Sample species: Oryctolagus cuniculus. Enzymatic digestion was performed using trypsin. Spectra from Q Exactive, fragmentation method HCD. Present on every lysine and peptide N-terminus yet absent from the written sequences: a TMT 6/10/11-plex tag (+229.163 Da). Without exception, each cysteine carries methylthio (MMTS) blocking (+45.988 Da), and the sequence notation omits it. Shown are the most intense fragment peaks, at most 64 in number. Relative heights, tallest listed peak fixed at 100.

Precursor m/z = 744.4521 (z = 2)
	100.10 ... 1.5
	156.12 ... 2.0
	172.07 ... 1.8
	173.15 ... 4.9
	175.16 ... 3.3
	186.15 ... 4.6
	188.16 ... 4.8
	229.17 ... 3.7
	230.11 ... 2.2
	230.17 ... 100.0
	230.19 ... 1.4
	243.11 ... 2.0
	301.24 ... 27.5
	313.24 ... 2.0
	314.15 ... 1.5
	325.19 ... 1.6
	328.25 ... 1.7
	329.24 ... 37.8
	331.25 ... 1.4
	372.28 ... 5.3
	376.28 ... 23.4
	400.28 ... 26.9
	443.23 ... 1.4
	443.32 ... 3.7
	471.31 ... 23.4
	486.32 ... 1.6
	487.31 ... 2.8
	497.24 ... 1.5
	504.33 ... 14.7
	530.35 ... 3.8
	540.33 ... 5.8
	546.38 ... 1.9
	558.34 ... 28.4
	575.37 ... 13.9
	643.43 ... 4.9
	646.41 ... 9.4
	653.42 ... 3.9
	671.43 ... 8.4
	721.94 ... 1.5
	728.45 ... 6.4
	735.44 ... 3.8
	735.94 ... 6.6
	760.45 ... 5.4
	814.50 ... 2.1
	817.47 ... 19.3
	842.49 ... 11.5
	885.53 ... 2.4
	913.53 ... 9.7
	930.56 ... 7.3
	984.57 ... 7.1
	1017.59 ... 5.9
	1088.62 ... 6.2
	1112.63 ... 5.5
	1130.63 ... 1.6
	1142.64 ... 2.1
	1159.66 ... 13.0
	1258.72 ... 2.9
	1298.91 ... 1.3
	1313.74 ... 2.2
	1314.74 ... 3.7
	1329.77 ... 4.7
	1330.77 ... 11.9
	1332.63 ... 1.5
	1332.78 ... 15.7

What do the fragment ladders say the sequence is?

The precursor has m/z 744.4521 and charge 2+, which gives a neutral mass of 1486.890 Da.

y ions read from the C-terminal end; the starting point is water plus a proton (19.018):
y1 376.28: +357.26 = K(+229.16)
y2 504.33: +128.05 = Q
y3 575.37: +71.04 = A
y4 646.41: +71.04 = A
y5 760.45: +114.04 = N
y6 817.47: +57.02 = G
y7 930.56: +113.09 = L/I
y8 1017.59: +87.03 = S
y9 1088.62: +71.03 = A
y10 1159.66: +71.04 = A
From the final y ion to the whole peptide (MH+): 328.24 = V with the terminal +229.16

b series, read from the N-terminus, beginning at a proton (1.007):
b1 329.24: +328.23 = V with the terminal +229.16
b2 400.28: +71.04 = A
b3 471.31: +71.03 = A
b4 558.34: +87.03 = S
b5 671.43: +113.09 = L/I
b6 728.45: +57.02 = G
b7 842.49: +114.04 = N
b8 913.53: +71.04 = A
b9 984.57: +71.04 = A
b10 1112.63: +128.06 = Q
The gap from the last b ion to the whole peptide (MH+, less water) is 357.26, which corresponds to K(+229.16)

The peptide comes out as VAASIGNAAQK, calculated mass 1486.887 Da. The masses do not tell L from I, so that choice is not read from the ladders.

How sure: near certain
Fragment ions: int(GN) 172.07 | int(AAS) 230.11 | whole tag 230.17 | int(GNA) 243.11 | a1 301.24 | int(GNAA) 314.15 | b1 329.24 | a2 372.28 | y1 376.28 | b2 400.28 | a3 443.32 | b3 471.31 | y2-H2O 486.32 | y2-NH3 487.31 | y2 504.33 | a4 530.35 | b4-H2O 540.33 | b4 558.34 | y3 575.37 | a5 643.43 | y4 646.41 | b5-H2O 653.42 | b5 671.43 | b6 728.45 | parent-H2O^2 735.44 | parent-NH3^2 735.94 | y5 760.45 | a7 814.50 | y6 817.47 | b7 842.49 | a8 885.53 | b8 913.53 | y7 930.56 | b9 984.57 | y8 1017.59 | y9 1088.62 | b10 1112.63 | y10-NH3 1142.64 | y10 1159.66